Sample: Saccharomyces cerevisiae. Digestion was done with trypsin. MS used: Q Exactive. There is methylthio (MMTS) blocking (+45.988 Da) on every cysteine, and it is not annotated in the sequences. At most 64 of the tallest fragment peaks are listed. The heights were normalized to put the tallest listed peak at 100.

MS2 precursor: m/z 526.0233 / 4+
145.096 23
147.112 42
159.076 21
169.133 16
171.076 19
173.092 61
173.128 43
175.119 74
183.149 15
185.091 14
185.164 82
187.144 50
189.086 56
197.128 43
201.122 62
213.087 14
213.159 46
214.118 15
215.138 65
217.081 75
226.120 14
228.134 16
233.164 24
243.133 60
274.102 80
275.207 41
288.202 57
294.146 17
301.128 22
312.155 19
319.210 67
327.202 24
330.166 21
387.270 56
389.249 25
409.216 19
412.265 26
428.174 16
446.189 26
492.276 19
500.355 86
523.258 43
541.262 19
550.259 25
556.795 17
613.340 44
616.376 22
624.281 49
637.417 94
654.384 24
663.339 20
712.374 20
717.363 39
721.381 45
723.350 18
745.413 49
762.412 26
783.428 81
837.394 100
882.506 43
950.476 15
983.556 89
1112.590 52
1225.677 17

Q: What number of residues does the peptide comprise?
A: 19 residues.

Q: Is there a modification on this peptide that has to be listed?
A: No, none to report.

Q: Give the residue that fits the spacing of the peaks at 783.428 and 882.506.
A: The gap amounts to 99.078; the matching residue is valine (V) at residue mass 99.068.

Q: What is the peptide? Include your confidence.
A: ATSADLTSELETVEELHKK
Match confidence: confident

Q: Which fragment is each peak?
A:
983.556,y8+
783.428,y6+
274.102,SAD internal
173.092,b2+
1112.590,y9+
721.381,y12++
613.340,y10++
882.506,y7+
147.112,y1+
275.207,y2+
446.189,b5+
412.265,y3+
654.384,y5+
145.096,a2+
330.166,DLT internal
712.374,y12-H2O++
492.276,y8++
541.262,b6-H2O+
312.155,DLT-H2O internal
1225.677,y10+
556.795,y9++
428.174,b5-H2O+

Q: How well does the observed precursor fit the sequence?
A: That is an error of +2.6 ppm, since the calculated m/z is 526.0219.

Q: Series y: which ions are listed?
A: y1, y2, y3, y5, y6, y7, y8, y9, y10 and y12.